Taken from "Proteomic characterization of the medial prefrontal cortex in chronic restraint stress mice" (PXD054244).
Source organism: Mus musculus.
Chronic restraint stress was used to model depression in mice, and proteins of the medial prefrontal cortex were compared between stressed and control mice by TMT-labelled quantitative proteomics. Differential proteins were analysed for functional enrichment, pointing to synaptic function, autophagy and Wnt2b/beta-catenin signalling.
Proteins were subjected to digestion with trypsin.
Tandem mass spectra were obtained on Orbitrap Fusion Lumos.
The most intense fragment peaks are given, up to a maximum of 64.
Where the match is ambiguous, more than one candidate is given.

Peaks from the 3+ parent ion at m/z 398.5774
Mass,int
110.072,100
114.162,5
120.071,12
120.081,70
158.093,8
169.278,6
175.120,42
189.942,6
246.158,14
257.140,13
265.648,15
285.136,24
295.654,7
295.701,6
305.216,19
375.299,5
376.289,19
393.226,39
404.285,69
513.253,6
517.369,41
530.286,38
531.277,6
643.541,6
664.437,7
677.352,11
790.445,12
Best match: (tmtpro)-VLFHFAR
Assignment confidence: 0.99
PTMs: a TMTpro tag on the N-terminus
Formula: C52[13C]7H89N13[15N]2O11
Calculated monoisotopic mass: 1192.7042 Da
Error: +5.2 ppm
Matched intensity: 90%
Bonds covered: 6 of 6
Source protein: ADP-ribosylation factor-binding protein GGA1 (Gga1, Q8R0H9)
Position in protein: 521-527
Measured neutral mass: 1192.710 Da
Peak labels: 110.072 H immonium; 120.081 F immonium; 158.093 y(1)-NH3; 175.120 y(1); 246.158 y(2); 257.140 internal-FH-CO; 265.648 y(4)++; 285.136 internal-FH; 305.216 intact tag; 376.289 a(1); 393.226 y(3); 404.285 b(1); 513.253 y(4)-NH3; 517.369 b(2); 530.286 y(4); 664.437 b(3); 677.352 y(5); 790.445 y(6)